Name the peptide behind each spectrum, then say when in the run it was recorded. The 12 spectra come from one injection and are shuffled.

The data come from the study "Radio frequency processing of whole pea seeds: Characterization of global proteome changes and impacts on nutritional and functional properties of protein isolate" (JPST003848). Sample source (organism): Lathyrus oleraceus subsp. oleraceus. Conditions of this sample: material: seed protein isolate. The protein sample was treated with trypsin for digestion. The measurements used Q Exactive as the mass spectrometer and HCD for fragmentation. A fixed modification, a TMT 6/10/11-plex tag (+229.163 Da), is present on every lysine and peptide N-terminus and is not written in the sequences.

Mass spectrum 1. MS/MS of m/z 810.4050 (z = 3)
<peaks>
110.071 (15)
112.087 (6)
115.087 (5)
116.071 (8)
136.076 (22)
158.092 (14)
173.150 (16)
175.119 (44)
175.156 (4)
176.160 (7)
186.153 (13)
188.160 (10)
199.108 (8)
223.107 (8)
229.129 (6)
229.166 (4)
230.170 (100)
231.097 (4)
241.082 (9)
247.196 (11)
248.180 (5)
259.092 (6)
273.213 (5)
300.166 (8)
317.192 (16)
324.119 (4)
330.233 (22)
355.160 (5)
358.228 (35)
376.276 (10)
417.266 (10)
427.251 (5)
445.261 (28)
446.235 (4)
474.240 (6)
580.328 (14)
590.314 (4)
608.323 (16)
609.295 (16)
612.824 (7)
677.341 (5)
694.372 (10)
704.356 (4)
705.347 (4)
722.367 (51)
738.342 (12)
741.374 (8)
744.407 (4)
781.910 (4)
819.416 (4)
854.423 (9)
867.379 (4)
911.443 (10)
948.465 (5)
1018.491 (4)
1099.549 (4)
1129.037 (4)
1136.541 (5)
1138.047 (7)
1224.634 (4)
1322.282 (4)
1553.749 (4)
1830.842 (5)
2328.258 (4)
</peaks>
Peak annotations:
| m/z | ion |
|---|---|
| 175.119 | y1+ |
| 317.192 | y3+ |
| 446.235 | y4+ |
| 609.295 | y5+ |
| 738.342 | y6+ |
| 867.379 | y7+ |
| 1224.634 | y8+ |
| 612.824 | y8++ |
| 677.341 | y9++ |
| 741.374 | y10++ |
| 854.423 | y12++ |
| 911.443 | y13++ |
| 358.228 | b1+ |
| 445.261 | b2+ |
| 608.323 | b3+ |
| 722.367 | b4+ |
| 819.416 | b5+ |
| 948.465 | b6+ |
| 781.910 | b9++ |
| 158.092 | y1-NH3+ |
| 229.129 | y2-NH3+ |
| 300.166 | y3-NH3+ |
| 427.251 | b2-H2O+ |
| 590.314 | b3-H2O+ |
| 704.356 | b4-H2O+ |
| 705.347 | b4-NH3+ |
| 330.233 | a1+ |
| 417.266 | a2+ |
| 580.328 | a3+ |
| 694.372 | a4+ |
| 231.097 | int. EE-CO |
| 241.082 | int. EE-H2O |
| 259.092 | int. EE |
| 355.160 | int. PEQ |
| 744.407 | int. EQEK |
| 112.087 | Imm-R-NH3 |
| 136.076 | Imm-Y |
| 230.170 | cleaved tag |
Leading candidate: QSYNPEQEKEEYEAAR 99%
Retention time: 38.3 min

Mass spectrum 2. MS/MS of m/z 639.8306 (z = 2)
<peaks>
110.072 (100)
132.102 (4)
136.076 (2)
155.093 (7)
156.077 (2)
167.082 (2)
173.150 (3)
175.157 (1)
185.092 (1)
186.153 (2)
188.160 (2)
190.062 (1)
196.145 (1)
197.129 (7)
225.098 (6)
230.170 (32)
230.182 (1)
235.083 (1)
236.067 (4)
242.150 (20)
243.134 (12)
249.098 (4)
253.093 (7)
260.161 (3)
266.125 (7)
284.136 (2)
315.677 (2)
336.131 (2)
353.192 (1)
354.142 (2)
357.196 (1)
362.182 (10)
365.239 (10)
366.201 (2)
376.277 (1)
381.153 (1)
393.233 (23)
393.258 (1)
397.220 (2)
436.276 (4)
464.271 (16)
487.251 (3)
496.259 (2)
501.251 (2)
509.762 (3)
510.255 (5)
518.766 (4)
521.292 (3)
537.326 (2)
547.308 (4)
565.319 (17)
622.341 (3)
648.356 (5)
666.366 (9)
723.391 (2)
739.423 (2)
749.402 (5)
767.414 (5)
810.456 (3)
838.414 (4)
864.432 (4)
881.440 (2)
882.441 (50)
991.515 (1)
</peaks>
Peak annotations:
| m/z | ion |
|---|---|
| 132.102 | y1+ |
| 260.161 | y2+ |
| 397.220 | y3+ |
| 393.233 | b1+ |
| 464.271 | b2+ |
| 565.319 | b3+ |
| 666.366 | b4+ |
| 767.414 | b5+ |
| 882.441 | b6+ |
| 510.255 | b7++ |
| 242.150 | y2-H2O+ |
| 243.134 | y2-NH3+ |
| 547.308 | b3-H2O+ |
| 648.356 | b4-H2O+ |
| 749.402 | b5-H2O+ |
| 864.432 | b6-H2O+ |
| 501.251 | b7-H2O++ |
| 365.239 | a1+ |
| 436.276 | a2+ |
| 537.326 | a3+ |
| 739.423 | a5+ |
| 225.098 | int. DH-CO |
| 253.093 | int. DH |
| 266.125 | int. HQ |
| 336.131 | int. TDH-H2O |
| 354.142 | int. TDH |
| 381.153 | int. DHQ |
| 110.072 | Imm-H |
| 136.076 | Imm-Y |
| 230.170 | cleaved tag |
Leading candidate: YATTTDHQL 99%
Retention time: 31.9 min

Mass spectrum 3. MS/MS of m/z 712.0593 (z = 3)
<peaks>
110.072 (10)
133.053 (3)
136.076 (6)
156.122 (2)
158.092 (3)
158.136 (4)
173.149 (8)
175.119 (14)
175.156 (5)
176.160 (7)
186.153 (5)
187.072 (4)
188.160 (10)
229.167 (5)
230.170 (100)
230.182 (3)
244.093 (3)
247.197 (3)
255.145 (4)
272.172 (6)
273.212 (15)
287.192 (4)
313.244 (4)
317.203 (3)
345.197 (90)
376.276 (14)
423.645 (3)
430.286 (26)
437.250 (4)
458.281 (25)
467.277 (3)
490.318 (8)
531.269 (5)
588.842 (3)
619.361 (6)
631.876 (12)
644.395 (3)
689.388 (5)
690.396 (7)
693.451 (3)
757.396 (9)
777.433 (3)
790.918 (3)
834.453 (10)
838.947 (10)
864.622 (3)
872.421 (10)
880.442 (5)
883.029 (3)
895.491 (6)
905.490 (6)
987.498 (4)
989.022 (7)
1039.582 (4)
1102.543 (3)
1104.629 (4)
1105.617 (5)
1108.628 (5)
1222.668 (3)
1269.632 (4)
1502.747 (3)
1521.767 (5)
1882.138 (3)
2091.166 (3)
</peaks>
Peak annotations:
| m/z | ion |
|---|---|
| 376.276 | y1+ |
| 490.318 | y2+ |
| 619.361 | y3+ |
| 690.396 | y4+ |
| 777.433 | y5+ |
| 834.453 | y6+ |
| 905.490 | y7+ |
| 631.876 | y8++ |
| 689.388 | y9++ |
| 838.947 | y12++ |
| 895.491 | y13++ |
| 345.197 | b1+ |
| 458.281 | b2+ |
| 757.396 | b5+ |
| 872.421 | b6+ |
| 317.203 | a1+ |
| 430.286 | a2+ |
| 244.093 | int. EN |
| 230.170 | cleaved tag |
Leading candidate: DIPSDDKAGSAENK 99%
Retention time: 35.9 min

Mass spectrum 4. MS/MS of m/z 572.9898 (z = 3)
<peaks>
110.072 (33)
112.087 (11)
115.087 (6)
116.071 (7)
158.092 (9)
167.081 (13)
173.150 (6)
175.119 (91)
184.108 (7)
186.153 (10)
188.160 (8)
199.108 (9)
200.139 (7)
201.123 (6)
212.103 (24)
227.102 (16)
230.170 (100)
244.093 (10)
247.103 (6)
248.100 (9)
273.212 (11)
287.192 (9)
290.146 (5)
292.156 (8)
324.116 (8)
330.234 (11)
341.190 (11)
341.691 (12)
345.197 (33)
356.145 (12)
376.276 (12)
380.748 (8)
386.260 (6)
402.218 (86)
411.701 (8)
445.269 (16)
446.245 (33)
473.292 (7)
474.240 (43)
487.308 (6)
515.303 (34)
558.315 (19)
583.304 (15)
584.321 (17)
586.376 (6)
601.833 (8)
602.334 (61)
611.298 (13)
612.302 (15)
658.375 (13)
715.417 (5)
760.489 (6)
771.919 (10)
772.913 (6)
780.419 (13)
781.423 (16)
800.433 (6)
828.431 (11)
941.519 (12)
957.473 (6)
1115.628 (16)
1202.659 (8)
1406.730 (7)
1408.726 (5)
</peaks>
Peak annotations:
| m/z | ion |
|---|---|
| 175.119 | y1+ |
| 290.146 | y2+ |
| 760.489 | y4+ |
| 380.748 | y4++ |
| 445.269 | y5++ |
| 1115.628 | y7+ |
| 558.315 | y7++ |
| 1202.659 | y8+ |
| 601.833 | y8++ |
| 658.375 | y9++ |
| 287.192 | b1+ |
| 402.218 | b2+ |
| 515.303 | b3+ |
| 602.334 | b4+ |
| 828.431 | b6+ |
| 957.473 | b7+ |
| 771.919 | b10++ |
| 158.092 | y1-NH3+ |
| 584.321 | b4-H2O+ |
| 487.308 | a3+ |
| 800.433 | a6+ |
| 199.108 | int. PE-CO |
| 201.123 | int. LS |
| 227.102 | int. PE |
| 356.145 | int. PEE |
| 473.292 | int. KD |
| 586.376 | int. LKD |
| 715.417 | int. ELKD |
| 941.519 | int. PEELKD |
| 112.087 | Imm-R-NH3 |
| 230.170 | cleaved tag |
Leading candidate: GDLSPEELKDR 99%
Retention time: 42.0 min

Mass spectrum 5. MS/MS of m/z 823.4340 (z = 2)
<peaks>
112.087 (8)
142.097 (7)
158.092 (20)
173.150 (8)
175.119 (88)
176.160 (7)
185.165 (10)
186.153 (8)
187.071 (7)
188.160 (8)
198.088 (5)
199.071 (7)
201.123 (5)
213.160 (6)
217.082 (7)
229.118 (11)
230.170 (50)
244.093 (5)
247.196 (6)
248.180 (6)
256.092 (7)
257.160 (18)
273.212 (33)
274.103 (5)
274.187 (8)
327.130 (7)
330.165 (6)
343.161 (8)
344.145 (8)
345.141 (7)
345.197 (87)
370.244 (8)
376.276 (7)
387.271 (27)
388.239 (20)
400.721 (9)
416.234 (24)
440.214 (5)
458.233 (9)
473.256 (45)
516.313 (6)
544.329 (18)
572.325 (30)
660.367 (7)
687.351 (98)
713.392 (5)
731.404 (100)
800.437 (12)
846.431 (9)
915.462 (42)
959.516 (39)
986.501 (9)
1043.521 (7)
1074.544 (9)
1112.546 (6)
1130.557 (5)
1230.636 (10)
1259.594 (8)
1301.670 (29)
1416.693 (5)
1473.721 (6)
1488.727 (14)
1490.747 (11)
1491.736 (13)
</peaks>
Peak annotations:
| m/z | ion |
|---|---|
| 175.119 | y1+ |
| 274.187 | y2+ |
| 387.271 | y3+ |
| 516.313 | y4+ |
| 660.367 | y6+ |
| 731.404 | y7+ |
| 846.431 | y8+ |
| 959.516 | y9+ |
| 1074.544 | y10+ |
| 1230.636 | y12+ |
| 1301.670 | y13+ |
| 345.197 | b1+ |
| 416.234 | b2+ |
| 473.256 | b3+ |
| 572.325 | b4+ |
| 687.351 | b5+ |
| 800.437 | b6+ |
| 915.462 | b7+ |
| 986.501 | b8+ |
| 1043.521 | b9+ |
| 1130.557 | b10+ |
| 1259.594 | b11+ |
| 158.092 | y1-NH3+ |
| 257.160 | y2-NH3+ |
| 370.244 | y3-NH3+ |
| 713.392 | y7-H2O+ |
| 1112.546 | b10-H2O+ |
| 388.239 | a2+ |
| 544.329 | a4+ |
| 185.165 | int. LV-CO |
| 187.071 | int. DA |
| 199.071 | int. SE-H2O |
| 201.123 | int. DI-CO |
| 213.160 | int. LV |
| 217.082 | int. SE |
| 229.118 | int. DI |
| 244.093 | int. DAG |
| 256.092 | int. GSE-H2O |
| 274.103 | int. GSE |
| 330.165 | int. SEL |
| 343.161 | int. AGVD |
| 344.145 | int. DID |
| 345.141 | int. AGSE |
| 112.087 | Imm-R-NH3 |
| 230.170 | cleaved tag |
Leading candidate: DAGVDIDAGSELVR 99%
Retention time: 53.3 min

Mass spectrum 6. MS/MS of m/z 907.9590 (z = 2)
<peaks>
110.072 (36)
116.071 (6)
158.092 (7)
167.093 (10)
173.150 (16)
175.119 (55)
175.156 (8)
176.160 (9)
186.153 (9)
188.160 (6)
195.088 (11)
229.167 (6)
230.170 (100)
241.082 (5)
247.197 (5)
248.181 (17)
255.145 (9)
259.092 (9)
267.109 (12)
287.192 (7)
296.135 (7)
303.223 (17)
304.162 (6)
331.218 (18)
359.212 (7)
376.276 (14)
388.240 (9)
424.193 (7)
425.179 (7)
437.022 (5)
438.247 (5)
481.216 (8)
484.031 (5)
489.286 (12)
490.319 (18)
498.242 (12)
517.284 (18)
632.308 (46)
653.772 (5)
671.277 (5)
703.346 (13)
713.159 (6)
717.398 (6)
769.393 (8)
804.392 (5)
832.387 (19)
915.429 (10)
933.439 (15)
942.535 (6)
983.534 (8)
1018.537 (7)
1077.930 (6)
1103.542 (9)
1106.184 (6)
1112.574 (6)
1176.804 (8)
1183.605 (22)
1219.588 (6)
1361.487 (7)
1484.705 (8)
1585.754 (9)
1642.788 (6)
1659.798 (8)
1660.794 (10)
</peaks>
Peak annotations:
| m/z | ion |
|---|---|
| 175.119 | y1+ |
| 304.162 | y2+ |
| 498.242 | y4+ |
| 769.393 | y7+ |
| 983.534 | y9+ |
| 1112.574 | y10+ |
| 1183.605 | y11+ |
| 1484.705 | y14+ |
| 331.218 | b1+ |
| 388.240 | b2+ |
| 517.284 | b3+ |
| 632.308 | b4+ |
| 703.346 | b5+ |
| 832.387 | b6+ |
| 933.439 | b7+ |
| 1103.542 | b9+ |
| 158.092 | y1-NH3+ |
| 424.193 | y3-NH3+ |
| 481.216 | y4-NH3+ |
| 915.429 | b7-H2O+ |
| 303.223 | a1+ |
| 489.286 | a3+ |
| 804.392 | a6+ |
| 167.093 | int. GH-CO |
| 195.088 | int. GH |
| 267.109 | int. HE |
| 296.135 | int. TGH |
| 425.179 | int. TGHE |
| 110.072 | Imm-H |
| 230.170 | cleaved tag |
Leading candidate: TGEDAETLGLTGHER 99%
Retention time: 35.6 min

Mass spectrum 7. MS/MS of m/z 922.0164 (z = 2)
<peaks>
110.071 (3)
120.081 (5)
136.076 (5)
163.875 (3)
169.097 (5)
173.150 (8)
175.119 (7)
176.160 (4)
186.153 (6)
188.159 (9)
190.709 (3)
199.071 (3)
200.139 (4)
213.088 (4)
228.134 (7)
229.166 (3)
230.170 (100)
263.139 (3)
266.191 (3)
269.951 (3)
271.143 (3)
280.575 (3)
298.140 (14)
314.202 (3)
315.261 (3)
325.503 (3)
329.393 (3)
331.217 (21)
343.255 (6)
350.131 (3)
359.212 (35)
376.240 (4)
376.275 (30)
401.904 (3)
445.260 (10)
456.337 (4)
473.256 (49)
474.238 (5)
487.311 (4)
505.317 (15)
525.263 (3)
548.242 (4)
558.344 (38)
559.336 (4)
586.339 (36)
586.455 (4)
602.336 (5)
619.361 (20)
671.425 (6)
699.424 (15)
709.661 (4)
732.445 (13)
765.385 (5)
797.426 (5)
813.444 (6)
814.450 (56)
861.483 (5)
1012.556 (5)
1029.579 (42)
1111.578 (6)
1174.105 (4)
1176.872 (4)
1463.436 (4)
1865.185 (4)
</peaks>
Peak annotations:
| m/z | ion |
|---|---|
| 376.275 | y1+ |
| 505.317 | y2+ |
| 619.361 | y3+ |
| 732.445 | y4+ |
| 861.483 | y5+ |
| 1029.579 | y7+ |
| 359.212 | b1+ |
| 473.256 | b2+ |
| 586.339 | b3+ |
| 699.424 | b4+ |
| 814.450 | b5+ |
| 1111.578 | b8+ |
| 487.311 | y2-H2O+ |
| 602.336 | y3-NH3+ |
| 1012.556 | y7-NH3+ |
| 797.426 | b5-NH3+ |
| 331.217 | a1+ |
| 445.260 | a2+ |
| 558.344 | a3+ |
| 671.425 | a4+ |
| 169.097 | int. PA |
| 200.139 | int. NL-CO |
| 213.088 | int. DP |
| 228.134 | int. NL |
| 298.140 | int. PAE |
| 525.263 | int. PAEIN |
| 230.170 | cleaved tag |
Leading candidate: ENLLDPAEINEK 99%
Retention time: 59.6 min

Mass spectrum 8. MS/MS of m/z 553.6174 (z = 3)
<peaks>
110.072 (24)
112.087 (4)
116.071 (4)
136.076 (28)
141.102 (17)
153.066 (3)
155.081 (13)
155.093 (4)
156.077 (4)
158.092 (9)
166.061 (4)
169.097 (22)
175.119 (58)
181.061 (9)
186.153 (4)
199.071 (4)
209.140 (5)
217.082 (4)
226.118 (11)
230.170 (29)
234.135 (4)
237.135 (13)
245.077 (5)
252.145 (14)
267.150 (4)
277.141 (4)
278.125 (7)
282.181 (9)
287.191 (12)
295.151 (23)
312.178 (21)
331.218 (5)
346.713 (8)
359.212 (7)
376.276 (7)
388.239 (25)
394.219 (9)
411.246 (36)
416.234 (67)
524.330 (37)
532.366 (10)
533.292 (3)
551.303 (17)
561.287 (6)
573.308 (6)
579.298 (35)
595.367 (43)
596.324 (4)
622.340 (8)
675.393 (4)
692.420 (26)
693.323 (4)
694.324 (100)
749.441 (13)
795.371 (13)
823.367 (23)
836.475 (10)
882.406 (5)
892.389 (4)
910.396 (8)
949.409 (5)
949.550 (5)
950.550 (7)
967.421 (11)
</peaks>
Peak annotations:
| m/z | ion |
|---|---|
| 175.119 | y1+ |
| 312.178 | y2+ |
| 411.246 | y3+ |
| 524.330 | y4+ |
| 595.367 | y5+ |
| 692.420 | y6+ |
| 346.713 | y6++ |
| 749.441 | y7+ |
| 836.475 | y8+ |
| 287.191 | b1+ |
| 416.234 | b2+ |
| 579.298 | b3+ |
| 694.324 | b4+ |
| 823.367 | b5+ |
| 910.396 | b6+ |
| 967.421 | b7+ |
| 158.092 | y1-NH3+ |
| 295.151 | y2-NH3+ |
| 394.219 | y3-NH3+ |
| 675.393 | y6-NH3+ |
| 561.287 | b3-H2O+ |
| 892.389 | b6-H2O+ |
| 949.409 | b7-H2O+ |
| 388.239 | a2+ |
| 551.303 | a3+ |
| 795.371 | a5+ |
| 882.406 | a6+ |
| 141.102 | int. PA-CO |
| 155.081 | int. GP |
| 169.097 | int. PA |
| 199.071 | int. ES-H2O |
| 209.140 | int. VH-CO |
| 217.082 | int. ES |
| 226.118 | int. GPA |
| 237.135 | int. VH |
| 245.077 | int. DE |
| 282.181 | int. PAI |
| 110.072 | Imm-H |
| 112.087 | Imm-R-NH3 |
| 136.076 | Imm-Y |
| 230.170 | cleaved tag |
Leading candidate: GEYDESGPAIVHR 99%
Retention time: 32.6 min

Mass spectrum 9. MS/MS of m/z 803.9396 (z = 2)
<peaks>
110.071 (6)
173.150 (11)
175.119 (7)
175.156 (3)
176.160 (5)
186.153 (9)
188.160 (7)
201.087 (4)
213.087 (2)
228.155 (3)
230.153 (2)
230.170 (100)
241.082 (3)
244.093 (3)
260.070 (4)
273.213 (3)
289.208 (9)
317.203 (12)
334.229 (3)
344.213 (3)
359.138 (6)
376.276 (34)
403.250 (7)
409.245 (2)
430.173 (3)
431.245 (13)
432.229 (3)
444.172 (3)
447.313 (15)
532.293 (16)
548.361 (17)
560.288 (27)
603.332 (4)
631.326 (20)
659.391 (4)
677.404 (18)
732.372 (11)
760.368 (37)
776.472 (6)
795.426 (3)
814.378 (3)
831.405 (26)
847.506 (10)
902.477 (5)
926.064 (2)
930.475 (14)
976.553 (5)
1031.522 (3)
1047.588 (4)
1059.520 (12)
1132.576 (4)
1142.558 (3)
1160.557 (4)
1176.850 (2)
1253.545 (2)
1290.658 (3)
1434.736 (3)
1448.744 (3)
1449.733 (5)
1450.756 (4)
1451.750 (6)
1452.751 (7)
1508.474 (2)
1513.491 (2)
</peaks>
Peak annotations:
| m/z | ion |
|---|---|
| 376.276 | y1+ |
| 447.313 | y2+ |
| 548.361 | y3+ |
| 677.404 | y4+ |
| 776.472 | y5+ |
| 847.506 | y6+ |
| 976.553 | y7+ |
| 1047.588 | y8+ |
| 317.203 | b1+ |
| 431.245 | b2+ |
| 560.288 | b3+ |
| 631.326 | b4+ |
| 760.368 | b5+ |
| 831.405 | b6+ |
| 930.475 | b7+ |
| 1059.520 | b8+ |
| 1160.557 | b9+ |
| 659.391 | y4-H2O+ |
| 814.378 | b6-NH3+ |
| 1142.558 | b9-H2O+ |
| 289.208 | a1+ |
| 403.250 | a2+ |
| 532.293 | a3+ |
| 603.332 | a4+ |
| 732.372 | a5+ |
| 902.477 | a7+ |
| 1031.522 | a8+ |
| 1132.576 | a9+ |
| 795.426 | prec-NH3++ |
| 201.087 | int. EA |
| 244.093 | int. NE |
| 444.172 | int. NEAE |
| 230.170 | cleaved tag |
Leading candidate: SNEAEAVETAK 99%
Retention time: 34.8 min

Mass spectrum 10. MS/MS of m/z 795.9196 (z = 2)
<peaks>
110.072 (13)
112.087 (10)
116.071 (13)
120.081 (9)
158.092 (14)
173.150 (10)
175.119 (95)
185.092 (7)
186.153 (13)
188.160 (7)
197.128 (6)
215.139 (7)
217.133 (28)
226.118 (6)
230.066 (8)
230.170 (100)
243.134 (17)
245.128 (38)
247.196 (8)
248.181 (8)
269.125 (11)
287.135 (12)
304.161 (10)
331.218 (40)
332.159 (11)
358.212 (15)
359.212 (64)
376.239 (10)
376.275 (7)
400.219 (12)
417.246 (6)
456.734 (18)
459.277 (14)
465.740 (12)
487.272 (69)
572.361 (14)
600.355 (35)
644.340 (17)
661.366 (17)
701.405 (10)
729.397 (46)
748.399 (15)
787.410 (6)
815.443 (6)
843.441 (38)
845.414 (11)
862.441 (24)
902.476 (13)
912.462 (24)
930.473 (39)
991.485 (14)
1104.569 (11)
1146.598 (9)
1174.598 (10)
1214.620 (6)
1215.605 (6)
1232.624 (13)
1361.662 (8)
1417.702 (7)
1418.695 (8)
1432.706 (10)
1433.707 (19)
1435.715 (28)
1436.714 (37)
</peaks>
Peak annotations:
| m/z | ion |
|---|---|
| 175.119 | y1+ |
| 304.161 | y2+ |
| 417.246 | y3+ |
| 661.366 | y5+ |
| 748.399 | y6+ |
| 862.441 | y7+ |
| 991.485 | y8+ |
| 1104.569 | y9+ |
| 1232.624 | y10+ |
| 359.212 | b1+ |
| 487.272 | b2+ |
| 600.355 | b3+ |
| 729.397 | b4+ |
| 843.441 | b5+ |
| 930.473 | b6+ |
| 1174.598 | b8+ |
| 158.092 | y1-NH3+ |
| 287.135 | y2-NH3+ |
| 400.219 | y3-NH3+ |
| 644.340 | y5-NH3+ |
| 845.414 | y7-NH3+ |
| 1214.620 | y10-H2O+ |
| 1215.605 | y10-NH3+ |
| 912.462 | b6-H2O+ |
| 331.218 | a1+ |
| 459.277 | a2+ |
| 572.361 | a3+ |
| 701.405 | a4+ |
| 815.443 | a5+ |
| 902.476 | a6+ |
| 1146.598 | a8+ |
| 787.410 | prec-NH3++ |
| 185.092 | int. SP |
| 215.139 | int. LE-CO |
| 217.133 | int. PF-CO |
| 243.134 | int. LE |
| 245.128 | int. PF |
| 332.159 | int. SPF |
| 358.212 | int. PFL |
| 112.087 | Imm-R-NH3 |
| 120.081 | Imm-F |
| 230.170 | cleaved tag |
Leading candidate: EQLENSPFLER 99%
Retention time: 50.1 min

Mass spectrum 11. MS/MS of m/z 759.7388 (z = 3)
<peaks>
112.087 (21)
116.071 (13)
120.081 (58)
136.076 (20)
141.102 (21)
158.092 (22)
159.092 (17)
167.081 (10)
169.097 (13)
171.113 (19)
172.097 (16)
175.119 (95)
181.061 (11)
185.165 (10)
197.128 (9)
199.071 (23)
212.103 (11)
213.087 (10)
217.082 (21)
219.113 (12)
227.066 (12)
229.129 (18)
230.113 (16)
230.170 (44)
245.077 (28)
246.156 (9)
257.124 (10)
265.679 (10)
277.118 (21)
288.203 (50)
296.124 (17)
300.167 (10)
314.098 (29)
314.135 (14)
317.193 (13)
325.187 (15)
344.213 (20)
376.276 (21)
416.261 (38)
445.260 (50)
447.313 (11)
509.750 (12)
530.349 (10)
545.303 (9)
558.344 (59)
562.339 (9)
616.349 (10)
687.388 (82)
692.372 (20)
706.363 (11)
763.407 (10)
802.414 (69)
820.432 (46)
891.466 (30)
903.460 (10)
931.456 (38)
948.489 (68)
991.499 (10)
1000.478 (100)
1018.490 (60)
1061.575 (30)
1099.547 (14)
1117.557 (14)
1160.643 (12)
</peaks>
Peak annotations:
| m/z | ion |
|---|---|
| 175.119 | y1+ |
| 246.156 | y2+ |
| 317.193 | y3+ |
| 416.261 | y4+ |
| 545.303 | y5+ |
| 692.372 | y6+ |
| 763.407 | y7+ |
| 820.432 | y8+ |
| 891.466 | y9+ |
| 948.489 | y10+ |
| 1061.575 | y11+ |
| 1160.643 | y12+ |
| 344.213 | b1+ |
| 445.260 | b2+ |
| 558.344 | b3+ |
| 687.388 | b4+ |
| 802.414 | b5+ |
| 931.456 | b6+ |
| 1018.490 | b7+ |
| 1117.557 | b8+ |
| 158.092 | y1-NH3+ |
| 229.129 | y2-NH3+ |
| 300.167 | y3-NH3+ |
| 1000.478 | b7-H2O+ |
| 1099.547 | b8-H2O+ |
| 530.349 | a3+ |
| 903.460 | a6+ |
| 171.113 | int. LG |
| 199.071 | int. ES-H2O |
| 217.082 | int. ES |
| 219.113 | int. AF |
| 227.066 | int. ED-H2O |
| 245.077 | int. ED |
| 257.124 | int. GAGA |
| 277.118 | int. FE |
| 112.087 | Imm-R-NH3 |
| 120.081 | Imm-F |
| 230.170 | cleaved tag |
Leading candidate: NTIEDESVVLGAGAFEVAAR 99%
Retention time: 72.6 min

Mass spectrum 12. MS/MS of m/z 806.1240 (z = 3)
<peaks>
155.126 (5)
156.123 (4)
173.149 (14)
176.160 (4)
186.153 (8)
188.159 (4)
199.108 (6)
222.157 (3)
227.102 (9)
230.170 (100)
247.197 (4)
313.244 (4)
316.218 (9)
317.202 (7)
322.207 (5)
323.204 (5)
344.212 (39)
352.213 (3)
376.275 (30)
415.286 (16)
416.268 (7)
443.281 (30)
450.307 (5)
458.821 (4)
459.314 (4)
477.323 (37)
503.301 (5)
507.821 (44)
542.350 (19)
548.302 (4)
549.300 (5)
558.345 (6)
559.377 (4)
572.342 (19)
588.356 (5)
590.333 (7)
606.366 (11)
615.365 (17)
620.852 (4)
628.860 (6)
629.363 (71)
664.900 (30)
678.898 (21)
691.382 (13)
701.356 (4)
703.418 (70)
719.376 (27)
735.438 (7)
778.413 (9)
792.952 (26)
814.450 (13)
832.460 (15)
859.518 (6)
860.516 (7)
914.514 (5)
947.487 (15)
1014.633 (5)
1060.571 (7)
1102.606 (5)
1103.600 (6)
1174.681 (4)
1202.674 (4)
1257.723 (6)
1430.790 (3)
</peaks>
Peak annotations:
| m/z | ion |
|---|---|
| 376.275 | y1+ |
| 477.323 | y2+ |
| 606.366 | y3+ |
| 703.418 | y4+ |
| 352.213 | y4++ |
| 832.460 | y5+ |
| 947.487 | y6+ |
| 1060.571 | y7+ |
| 344.212 | b1+ |
| 443.281 | b2+ |
| 542.350 | b3+ |
| 450.307 | b4++ |
| 1014.633 | b5+ |
| 507.821 | b5++ |
| 572.342 | b6++ |
| 1257.723 | b7+ |
| 629.363 | b7++ |
| 678.898 | b8++ |
| 735.438 | b9++ |
| 792.952 | b10++ |
| 459.314 | y2-H2O+ |
| 588.356 | y3-H2O+ |
| 814.450 | y5-H2O+ |
| 620.852 | b7-NH3++ |
| 316.218 | a1+ |
| 415.286 | a2+ |
| 199.108 | int. EP-CO |
| 227.102 | int. EP |
| 230.170 | cleaved tag |
Leading candidate: NVVKDENVIDEPETK 99%
Retention time: 46.3 min